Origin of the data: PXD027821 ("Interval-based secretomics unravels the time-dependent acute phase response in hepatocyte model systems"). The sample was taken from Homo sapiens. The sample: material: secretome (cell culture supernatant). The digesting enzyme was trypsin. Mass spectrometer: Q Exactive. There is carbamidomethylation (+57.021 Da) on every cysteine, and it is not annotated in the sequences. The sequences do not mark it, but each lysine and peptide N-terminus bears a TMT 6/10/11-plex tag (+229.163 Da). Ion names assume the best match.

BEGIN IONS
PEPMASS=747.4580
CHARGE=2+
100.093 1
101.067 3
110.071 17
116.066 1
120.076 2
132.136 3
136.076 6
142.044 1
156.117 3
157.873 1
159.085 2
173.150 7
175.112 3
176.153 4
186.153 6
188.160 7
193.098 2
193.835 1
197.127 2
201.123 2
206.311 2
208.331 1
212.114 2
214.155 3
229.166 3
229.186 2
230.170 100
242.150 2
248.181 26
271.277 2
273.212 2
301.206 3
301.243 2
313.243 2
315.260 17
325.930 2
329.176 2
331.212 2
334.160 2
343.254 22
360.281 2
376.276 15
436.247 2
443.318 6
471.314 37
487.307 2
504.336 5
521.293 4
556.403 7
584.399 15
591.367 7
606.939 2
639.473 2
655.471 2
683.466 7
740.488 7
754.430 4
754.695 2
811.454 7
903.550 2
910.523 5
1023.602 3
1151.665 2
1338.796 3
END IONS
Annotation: 376.276: y1+; 504.336: y2+; 591.367: y3+; 754.430: y4+; 811.454: y5+; 910.523: y6+; 1023.602: y7+; 1151.665: y8+; 343.254: b1+; 471.314: b2+; 584.399: b3+; 683.466: b4+; 740.488: b5+; 903.550: b6+; 487.307: y2-NH3+; 315.260: a1+; 443.318: a2+; 556.403: a3+; 655.471: a4+; 214.155: int(QL-CO); 242.150: int(QL); 136.076: immonium Y; 230.170: cleaved tag
Best hit: IQLVGYSQK (0.99)
Modifications: only the fixed ones; Chemical formula: C63[13C]8H118N14[15N]2O18; Calculated mass: 1492.9019 Da; Backbone bonds with an ion: 8 of 8; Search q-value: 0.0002; Protein: Integrator complex subunit 9 (INTS9, Q9NV88); Residues: 194-202; Protein's organism: Homo sapiens